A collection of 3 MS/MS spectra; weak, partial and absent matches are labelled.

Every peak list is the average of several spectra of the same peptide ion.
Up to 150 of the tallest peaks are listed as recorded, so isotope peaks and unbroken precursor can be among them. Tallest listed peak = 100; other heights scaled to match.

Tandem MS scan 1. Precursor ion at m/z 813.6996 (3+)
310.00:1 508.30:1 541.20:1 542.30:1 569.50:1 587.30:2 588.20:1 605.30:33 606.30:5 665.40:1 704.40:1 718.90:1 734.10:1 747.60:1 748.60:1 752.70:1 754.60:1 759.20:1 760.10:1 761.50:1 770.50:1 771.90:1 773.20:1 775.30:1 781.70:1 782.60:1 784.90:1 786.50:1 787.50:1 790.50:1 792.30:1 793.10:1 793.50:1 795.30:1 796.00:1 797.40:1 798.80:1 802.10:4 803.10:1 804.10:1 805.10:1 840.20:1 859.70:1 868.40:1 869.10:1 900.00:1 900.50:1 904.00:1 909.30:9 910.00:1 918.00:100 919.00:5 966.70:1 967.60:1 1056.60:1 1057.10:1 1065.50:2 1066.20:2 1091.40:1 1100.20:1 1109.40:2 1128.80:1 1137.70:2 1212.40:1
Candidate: ETSLHSPSNTSASHGQGGVPPTSGM(ox)
Assignment confidence: 90%
Alternatives: none
Peak assignments: 605.30 (y6); 606.30 (y6 iso1); 909.30 (b19-H2O++ or b19-NH3++); 918.00 (b19++); 1065.50 (b22++); 1137.70 (b24++)

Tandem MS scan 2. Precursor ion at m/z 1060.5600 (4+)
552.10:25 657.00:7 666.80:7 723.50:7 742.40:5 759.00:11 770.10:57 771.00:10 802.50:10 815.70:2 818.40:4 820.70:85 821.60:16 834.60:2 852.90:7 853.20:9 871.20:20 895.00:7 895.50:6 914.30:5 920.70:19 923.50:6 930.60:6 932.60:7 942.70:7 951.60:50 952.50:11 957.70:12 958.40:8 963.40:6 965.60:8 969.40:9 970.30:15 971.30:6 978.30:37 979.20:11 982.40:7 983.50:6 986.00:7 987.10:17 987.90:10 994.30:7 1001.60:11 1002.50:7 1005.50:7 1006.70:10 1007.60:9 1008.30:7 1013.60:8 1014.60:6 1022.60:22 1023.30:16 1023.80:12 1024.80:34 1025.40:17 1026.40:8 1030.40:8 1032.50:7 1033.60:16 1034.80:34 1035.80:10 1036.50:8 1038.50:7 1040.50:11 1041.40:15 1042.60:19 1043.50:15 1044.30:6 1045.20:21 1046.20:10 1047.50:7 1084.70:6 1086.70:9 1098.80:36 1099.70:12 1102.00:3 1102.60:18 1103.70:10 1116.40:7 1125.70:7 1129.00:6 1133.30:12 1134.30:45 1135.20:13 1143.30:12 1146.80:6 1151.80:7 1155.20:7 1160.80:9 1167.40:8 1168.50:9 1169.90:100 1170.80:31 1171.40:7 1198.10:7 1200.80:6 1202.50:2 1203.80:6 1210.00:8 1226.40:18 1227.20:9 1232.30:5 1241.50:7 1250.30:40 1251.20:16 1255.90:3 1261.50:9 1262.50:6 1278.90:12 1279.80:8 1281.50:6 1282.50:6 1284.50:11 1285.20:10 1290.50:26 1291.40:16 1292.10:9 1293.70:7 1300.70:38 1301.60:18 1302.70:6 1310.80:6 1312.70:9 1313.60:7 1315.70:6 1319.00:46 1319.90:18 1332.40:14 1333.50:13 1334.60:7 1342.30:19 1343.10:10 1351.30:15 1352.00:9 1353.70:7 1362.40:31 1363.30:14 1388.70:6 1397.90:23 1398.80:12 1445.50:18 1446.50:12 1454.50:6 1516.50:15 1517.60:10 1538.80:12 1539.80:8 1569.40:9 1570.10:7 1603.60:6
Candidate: GDVVNQEDLYQALASGQIAAAGLDVTTPEPLPPSHPLLTLK
Assignment confidence: 99%
Alternatives: none
Peak assignments: 742.40 (b7); 770.10 (y14++); 820.70 (y15++); 871.20 (y16++); 920.70 (y17++); 951.60 (b18++); 978.30 (y18++); 1005.50 (y9); 1022.60 (b20++); 1034.80 (y19++); 1086.70 (b22++); 1098.80 (y21++); 1102.60 (y10); 1103.70 (y10 iso1); 1134.30 (y22++); 1143.30 (b23++); 1169.90 (y23++); 1226.40 (y24++); 1250.30 (b25++); 1261.50 (b11); 1262.50 (b11 iso1); 1290.50 (y25++ or y37+++); 1300.70 (b26++); 1312.70 (y12); 1313.60 (y12 iso1); 1319.00 (y26++); 1351.30 (b27++); 1362.40 (y27++); 1397.90 (y28++); 1445.50 (b13 or y29-H2O++); 1454.50 (y29++); 1538.80 (y14); 1539.80 (y14 iso1); 1569.40 (b31++)

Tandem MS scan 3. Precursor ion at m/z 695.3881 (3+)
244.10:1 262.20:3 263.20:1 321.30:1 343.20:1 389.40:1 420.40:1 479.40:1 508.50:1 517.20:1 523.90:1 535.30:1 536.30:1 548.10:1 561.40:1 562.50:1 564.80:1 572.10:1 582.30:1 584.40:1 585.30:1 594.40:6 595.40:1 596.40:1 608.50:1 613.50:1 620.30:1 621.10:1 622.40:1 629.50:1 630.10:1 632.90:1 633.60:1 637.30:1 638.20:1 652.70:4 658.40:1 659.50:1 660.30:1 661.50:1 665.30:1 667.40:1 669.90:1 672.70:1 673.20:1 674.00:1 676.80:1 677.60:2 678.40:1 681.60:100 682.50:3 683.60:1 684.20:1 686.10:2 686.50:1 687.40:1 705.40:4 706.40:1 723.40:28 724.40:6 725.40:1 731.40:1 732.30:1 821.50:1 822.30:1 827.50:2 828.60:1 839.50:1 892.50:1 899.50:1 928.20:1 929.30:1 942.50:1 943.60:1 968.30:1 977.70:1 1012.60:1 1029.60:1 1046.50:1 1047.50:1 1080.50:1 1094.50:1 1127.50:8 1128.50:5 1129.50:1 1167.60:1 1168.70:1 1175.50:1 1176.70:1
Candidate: EPPRKDPPPKDPVIETIR
Assignment confidence: 60%
Alternatives: none
Peak assignments: 652.70 (y17+++); 681.60 (y12++); 705.40 (b6-H2O); 706.40 (b6-H2O iso1); 723.40 (b6); 724.40 (b6 iso1); 827.50 (y7); 828.60 (y7 iso1)

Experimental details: The material is from Rattus norvegicus. Fragment ions were generated by CID. Fragment m/z values are accurate only to about 0.5.